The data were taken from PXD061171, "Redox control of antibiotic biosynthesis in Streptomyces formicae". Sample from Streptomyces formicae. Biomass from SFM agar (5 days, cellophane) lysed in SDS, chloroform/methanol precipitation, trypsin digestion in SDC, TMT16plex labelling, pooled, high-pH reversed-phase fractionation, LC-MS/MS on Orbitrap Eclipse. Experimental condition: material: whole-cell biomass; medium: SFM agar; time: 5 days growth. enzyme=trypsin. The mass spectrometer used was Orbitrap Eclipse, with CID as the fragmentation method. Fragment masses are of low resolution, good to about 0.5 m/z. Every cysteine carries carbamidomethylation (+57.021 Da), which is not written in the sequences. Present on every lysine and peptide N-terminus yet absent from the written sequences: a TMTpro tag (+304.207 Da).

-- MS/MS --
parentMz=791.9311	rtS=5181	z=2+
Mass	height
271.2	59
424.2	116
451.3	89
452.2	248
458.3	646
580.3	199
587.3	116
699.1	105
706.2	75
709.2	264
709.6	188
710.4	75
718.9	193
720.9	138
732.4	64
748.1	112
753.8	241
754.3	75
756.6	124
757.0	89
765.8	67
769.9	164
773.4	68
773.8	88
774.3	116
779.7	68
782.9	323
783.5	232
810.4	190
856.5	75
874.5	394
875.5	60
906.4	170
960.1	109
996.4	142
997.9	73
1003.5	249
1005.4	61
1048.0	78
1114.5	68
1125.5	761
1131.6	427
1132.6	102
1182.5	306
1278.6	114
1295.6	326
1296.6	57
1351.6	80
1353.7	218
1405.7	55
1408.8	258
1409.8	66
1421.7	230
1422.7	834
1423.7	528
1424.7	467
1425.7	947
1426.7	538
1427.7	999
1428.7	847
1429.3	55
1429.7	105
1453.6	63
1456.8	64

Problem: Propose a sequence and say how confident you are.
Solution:
  FQETWEGIIR	near certain, 99%

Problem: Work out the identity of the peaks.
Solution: 271.2 -> y2-NH3+ | 424.2 -> a1+ | 452.2 -> b1+ | 458.3 -> y4+ | 580.3 -> b2+ | 587.3 -> y5+ | 709.2 -> b3+ | 773.4 -> y6+ | 782.9 -> precursor-H2O++ | 810.4 -> b4+ | 856.5 -> y7-H2O+ | 874.5 -> y7+ | 875.5 -> y7+ isotope | 996.4 -> b5+ | 1003.5 -> y8+ | 1114.5 -> y9-NH3+ | 1125.5 -> b6+ | 1131.6 -> y9+ | 1132.6 -> y9+ isotope | 1182.5 -> b7+ | 1278.6 -> b8-NH3+ | 1295.6 -> b8+ | 1296.6 -> b8+ isotope | 1408.8 -> b9+ | 1409.8 -> b9+ isotope